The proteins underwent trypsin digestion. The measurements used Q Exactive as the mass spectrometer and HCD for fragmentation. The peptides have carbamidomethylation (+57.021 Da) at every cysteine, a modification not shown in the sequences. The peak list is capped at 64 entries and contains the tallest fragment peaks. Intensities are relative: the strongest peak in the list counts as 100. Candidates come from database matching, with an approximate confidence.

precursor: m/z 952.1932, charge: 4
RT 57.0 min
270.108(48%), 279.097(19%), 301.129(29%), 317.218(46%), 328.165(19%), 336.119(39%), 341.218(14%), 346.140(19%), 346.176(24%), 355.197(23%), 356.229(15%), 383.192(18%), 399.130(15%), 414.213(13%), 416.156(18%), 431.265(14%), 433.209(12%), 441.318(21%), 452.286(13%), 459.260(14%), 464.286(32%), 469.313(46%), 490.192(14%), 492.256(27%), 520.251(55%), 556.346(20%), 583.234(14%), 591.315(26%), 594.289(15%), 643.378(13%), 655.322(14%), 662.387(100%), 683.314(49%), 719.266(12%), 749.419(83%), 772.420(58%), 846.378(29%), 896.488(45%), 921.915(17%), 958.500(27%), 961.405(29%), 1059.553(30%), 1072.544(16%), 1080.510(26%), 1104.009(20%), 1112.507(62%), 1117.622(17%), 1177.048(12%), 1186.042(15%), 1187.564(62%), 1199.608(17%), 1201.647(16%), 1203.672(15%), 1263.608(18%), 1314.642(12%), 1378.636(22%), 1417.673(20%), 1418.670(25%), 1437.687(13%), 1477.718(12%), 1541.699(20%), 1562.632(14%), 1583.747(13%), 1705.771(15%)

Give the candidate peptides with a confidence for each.
KLNISSEWNDFTFPGDIHYYN(+0.98)GM(+15.99)YFSPTFIGK [very high]

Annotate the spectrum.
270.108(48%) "PGD internal", 279.097(19%) "YN(+0.98) internal", 301.129(29%) "WN internal", 317.218(46%) "y3", 328.165(19%) "TFP-18 internal", 336.119(39%) "YN(+0.98)G internal", 341.218(14%) "LNI internal", 346.140(19%) "unknown", 346.176(24%) "TFP internal", 355.197(23%) "unknown", 356.229(15%) "b3", 383.192(18%) "PGDI internal", 399.130(15%) "unknown", 414.213(13%) "IHY internal", 416.156(18%) "WND internal", 431.265(14%) "unknown", 433.209(12%) "FSPT internal", 441.318(21%) "a4", 452.286(13%) "b4-17", 459.260(14%) "PTFI internal", 464.286(32%) "y4", 469.313(46%) "b4", 490.192(14%) "SSEW internal", 492.256(27%) "unknown", 520.251(55%) "PGDIH internal", 556.346(20%) "b5", 583.234(14%) "unknown", 591.315(26%) "unknown", 594.289(15%) "b10^2", 643.378(13%) "b6", 655.322(14%) "unknown", 662.387(100%) "y6", 683.314(49%) "PGDIHY internal", 719.266(12%) "unknown", 749.419(83%) "y7", 772.420(58%) "b7", 846.378(29%) "unknown", 896.488(45%) "y8", 921.915(17%) "unknown", 958.500(27%) "b8", 961.405(29%) "unknown", 1059.553(30%) "y9", 1072.544(16%) "b9", 1080.510(26%) "y19-64^2", 1104.009(20%) "unknown", 1112.507(62%) "y19^2", 1117.622(17%) "unknown", 1177.048(12%) "unknown", 1186.042(15%) "y20^2", 1187.564(62%) "b10", 1199.608(17%) "y11-64", 1201.647(16%) "unknown", 1203.672(15%) "unknown", 1263.608(18%) "y11", 1314.642(12%) "y12-64", 1378.636(22%) "y12", 1417.673(20%) "b12-18", 1418.670(25%) "b12-17", 1437.687(13%) "unknown", 1477.718(12%) "unknown", 1541.699(20%) "y13", 1562.632(14%) "unknown", 1583.747(13%) "unknown", 1705.771(15%) "unknown"

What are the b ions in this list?
b3, b4, b5, b6, b7, b8, b9 and b10.

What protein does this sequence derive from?
Exported protein, putative phage protein (VSAL_I1922, B6EGM7), residues 479 to 510.

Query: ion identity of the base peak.
Peak m/z 662.387 -> y6: the last 6 residues (PTFIGK), charge 1+.